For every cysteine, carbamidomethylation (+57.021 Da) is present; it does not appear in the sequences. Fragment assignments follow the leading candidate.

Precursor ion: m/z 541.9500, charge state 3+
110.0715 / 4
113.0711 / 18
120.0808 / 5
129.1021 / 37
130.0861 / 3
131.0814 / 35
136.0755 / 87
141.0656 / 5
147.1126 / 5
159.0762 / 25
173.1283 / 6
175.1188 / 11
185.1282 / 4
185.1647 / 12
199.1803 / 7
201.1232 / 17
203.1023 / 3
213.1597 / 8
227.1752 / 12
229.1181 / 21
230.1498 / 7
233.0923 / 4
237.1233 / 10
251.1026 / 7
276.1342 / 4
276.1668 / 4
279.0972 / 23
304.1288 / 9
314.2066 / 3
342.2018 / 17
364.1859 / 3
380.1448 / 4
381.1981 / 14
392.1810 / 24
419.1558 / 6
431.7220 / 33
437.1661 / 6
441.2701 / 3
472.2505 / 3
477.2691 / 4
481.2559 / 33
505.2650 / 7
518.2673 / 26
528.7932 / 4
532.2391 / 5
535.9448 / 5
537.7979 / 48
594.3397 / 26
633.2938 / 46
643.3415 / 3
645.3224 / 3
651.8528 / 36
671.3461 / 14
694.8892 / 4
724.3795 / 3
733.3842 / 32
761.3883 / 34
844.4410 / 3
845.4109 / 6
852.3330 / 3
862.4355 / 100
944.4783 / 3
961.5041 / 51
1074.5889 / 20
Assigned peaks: y1 (175.1188), y2 (276.1668), y4 (518.2673), y5 (633.2938), y6 (761.3883), y6²⁺ (381.1981), y7 (862.4355), y7²⁺ (431.7220), y8 (961.5041), y8²⁺ (481.2559), y9 (1074.5889), y9²⁺ (537.7979), y10²⁺ (594.3397), y11²⁺ (651.8528), y12²⁺ (733.3842), b2 (159.0762), b4 (437.1661), y7-NH3 (845.4109), y8-NH3 (944.4783), y8-H2O²⁺ (472.2505), y9-H2O²⁺ (528.7932), y11-NH3²⁺ (643.3415), y12-H2O²⁺ (724.3795), b2-H2O (141.0656), b3-H2O (304.1288), b4-H2O (419.1558), b5-H2O (532.2391), b6-H2O (645.3224), a2 (131.0814), precursor-H2O³⁺ (535.9448), VT-CO internal (173.1283), LV-CO internal (185.1647), IL-CO internal (199.1803), VT internal (201.1232), LV internal (213.1597), IL internal (227.1752), DI internal (229.1181), TK internal (230.1498), YD-CO internal (251.1026), YD internal (279.0972), LVT internal (314.2066), DIL internal (342.2018), TYD internal (380.1448), YDI internal (392.1810), DILV internal (441.2701), YDIL internal (505.2650), Y immonium (136.0755)
Likeliest peptide: GTYDILVTKDNQTR
Assignment confidence: 99%
Mods: none; Calculated mass: 1622.8264 Da; Error: +1.1 ppm; Backbone bonds with an ion: 11 of 13; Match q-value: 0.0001; Organism: Homo sapiens; Observed mass: 1622.828 Da; Order not shown by the fragments: G1-T2, N11-Q12

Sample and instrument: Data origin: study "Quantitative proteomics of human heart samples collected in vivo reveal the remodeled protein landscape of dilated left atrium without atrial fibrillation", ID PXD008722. The biological material was derived from Homo sapiens. Sample details: material: right atrium biopsy; clinical group: mitral valve regurgitation; fraction: 10. Peptides were produced with trypsin as the protease. Fragmentation was carried out by HCD, with Q Exactive as the instrument.